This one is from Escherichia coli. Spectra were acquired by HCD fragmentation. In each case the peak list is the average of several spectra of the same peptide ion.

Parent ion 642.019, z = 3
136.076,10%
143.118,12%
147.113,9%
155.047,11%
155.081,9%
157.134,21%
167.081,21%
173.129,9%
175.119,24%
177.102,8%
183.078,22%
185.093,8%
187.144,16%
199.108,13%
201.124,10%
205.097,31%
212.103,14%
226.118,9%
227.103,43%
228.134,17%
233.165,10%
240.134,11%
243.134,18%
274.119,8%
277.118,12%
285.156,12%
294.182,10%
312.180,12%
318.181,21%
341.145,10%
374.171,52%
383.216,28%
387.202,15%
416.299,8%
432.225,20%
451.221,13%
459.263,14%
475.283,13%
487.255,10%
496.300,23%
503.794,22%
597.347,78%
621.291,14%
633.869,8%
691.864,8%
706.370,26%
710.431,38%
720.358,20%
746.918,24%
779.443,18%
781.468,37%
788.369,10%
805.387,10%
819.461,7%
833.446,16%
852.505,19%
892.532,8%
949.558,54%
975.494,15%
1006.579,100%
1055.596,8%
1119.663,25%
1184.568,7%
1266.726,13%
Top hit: FGLNPEFIGPAAITLAHR
ID confidence: almost certain
Modified residues: none | Molecular formula: C90H138N24O23 | Theoretical neutral mass: 1923.0367 Da | Explained intensity: 69% | Bond coverage: 15 of 17
Annotated peaks:
ion	m/z
GP internal	155.081
y1	175.119
a2	177.102
PE-CO internal	199.108
b2	205.097
NP internal	212.103
GPA internal	226.118
PE internal	227.103
LN internal	228.134
PAA internal	240.134
EF internal	277.118
GLN internal	285.156
y2	312.180
b3	318.181
NPE internal	341.145
PEF internal	374.171
y3	383.216
b4	432.225
y9++	475.283
PEFI internal	487.255
y4	496.300
y10++	503.794
y5	597.347
y12++	633.869
y6	710.431
y14++	746.918
y7	781.468
b7-NH3	788.369
b7	805.387
y8	852.505
y9	949.558
b9	975.494
y10	1006.579
y11	1119.663
y12	1266.726